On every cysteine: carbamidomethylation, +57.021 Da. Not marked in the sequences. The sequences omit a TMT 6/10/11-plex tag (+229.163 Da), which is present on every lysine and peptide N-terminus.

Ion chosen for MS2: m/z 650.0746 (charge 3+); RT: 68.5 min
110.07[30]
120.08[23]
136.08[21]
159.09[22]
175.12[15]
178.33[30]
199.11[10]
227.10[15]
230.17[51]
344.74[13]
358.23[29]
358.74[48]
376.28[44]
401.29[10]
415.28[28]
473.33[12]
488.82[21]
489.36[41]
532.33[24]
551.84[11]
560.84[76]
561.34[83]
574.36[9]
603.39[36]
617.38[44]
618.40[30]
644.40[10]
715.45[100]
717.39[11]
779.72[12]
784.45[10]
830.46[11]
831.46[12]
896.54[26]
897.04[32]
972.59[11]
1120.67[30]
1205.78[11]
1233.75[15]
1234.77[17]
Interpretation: KEIFSGLPELK 0.99
Modifications: only the fixed ones
Formula: C83[13C]12H157N16[15N]3O23
Error: +0.3 ppm
Bonds covered: 9 of 10
Taxon: Homo sapiens
Observed mass: 1947.202 Da
Order not shown by the fragments: K1-E2
Peaks accounted for: Imm-F (120.08), int(PE-CO) (199.11), int(PE) (227.10), intact tag (230.17), y4++ (358.23), b2++ (358.74), y1 (376.28), b3++ (415.28), b4++ (488.82), y2 (489.36), b5++ (532.33), b6-H2O++ (551.84), b6++ (560.84), b6++ 13C (561.34), b7++ (617.38), y3 (618.40), precursor-NH3+++ (644.40), y4 (715.45), y7 (972.59), b6 (1120.67), b7 (1233.75)

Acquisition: Taxon: Homo sapiens. Experimental condition: material: cultured cells. Enzyme: trypsin. Fragmentation was carried out by HCD, with Orbitrap Fusion Lumos as the instrument.